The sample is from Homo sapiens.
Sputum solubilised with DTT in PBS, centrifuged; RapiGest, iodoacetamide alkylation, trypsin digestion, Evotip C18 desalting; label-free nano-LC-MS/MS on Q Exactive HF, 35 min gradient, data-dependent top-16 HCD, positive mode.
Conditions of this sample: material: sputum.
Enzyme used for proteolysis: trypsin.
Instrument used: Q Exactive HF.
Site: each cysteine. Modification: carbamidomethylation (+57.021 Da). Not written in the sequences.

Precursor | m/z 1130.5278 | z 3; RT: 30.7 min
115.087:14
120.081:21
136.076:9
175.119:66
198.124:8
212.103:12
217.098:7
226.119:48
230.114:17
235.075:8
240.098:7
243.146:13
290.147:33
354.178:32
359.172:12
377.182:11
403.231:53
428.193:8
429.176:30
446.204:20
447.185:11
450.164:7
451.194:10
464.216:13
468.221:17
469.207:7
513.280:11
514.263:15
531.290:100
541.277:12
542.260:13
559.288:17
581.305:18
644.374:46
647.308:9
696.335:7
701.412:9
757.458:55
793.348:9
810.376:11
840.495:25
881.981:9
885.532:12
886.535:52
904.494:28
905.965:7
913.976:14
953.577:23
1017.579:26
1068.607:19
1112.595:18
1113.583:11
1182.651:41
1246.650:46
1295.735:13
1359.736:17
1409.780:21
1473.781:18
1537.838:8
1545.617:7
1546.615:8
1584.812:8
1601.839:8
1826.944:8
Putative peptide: QTFSISSM(ox)SENGYDPQQNLNDLM(ox)LLQLDR (prob. 99%)
Modifications: oxidation on M8 and oxidation on M23; Monoisotopic mass: 3388.5551 Da; Error: +1.9 ppm; Matched intensity: 80%; Bond coverage: 16 of 28; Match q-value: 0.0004; Protein match: Azurocidin (AZU1, P20160); Position in protein: 95-123; Protein's organism: Homo sapiens; Measured neutral mass: 3388.562 Da; Order taken from the database: Q1-T2, I5-D14, P15-Q16, N20-D21
Explained peaks: {"120.081": "Imm-F", "136.076": "Imm-Y", "175.119": "y1", "198.124": "int PQ-28", "212.103": "b2-18", "226.119": "int PQ", "230.114": "b2", "235.075": "int SM(ox)", "290.147": "y2", "354.178": "int PQQ", "359.172": "b3-18", "377.182": "b3", "403.231": "y3", "446.204": "b4-18", "447.185": "b4-17", "450.164": "int NGYD", "464.216": "b4", "468.221": "int PQQN", "469.207": "int DPQQ", "513.280": "y4-18", "514.263": "y4-17", "531.290": "y4", "559.288": "b5-18", "581.305": "int PQQNL", "644.374": "y5", "647.308": "b6-17", "757.458": "y6", "840.495": "y7-64", "881.981": "y15-64^2+", "904.494": "y7", "913.976": "y15^2+", "953.577": "y8-64", "1017.579": "y8", "1068.607": "y9-64", "1182.651": "y10-64", "1246.650": "y10", "1295.735": "y11-64", "1359.736": "y11", "1409.780": "y12-64", "1473.781": "y12", "1537.838": "y13-64", "1545.617": "b14-18", "1546.615": "b14-17", "1584.812": "y13-17", "1601.839": "y13", "1826.944": "y15"}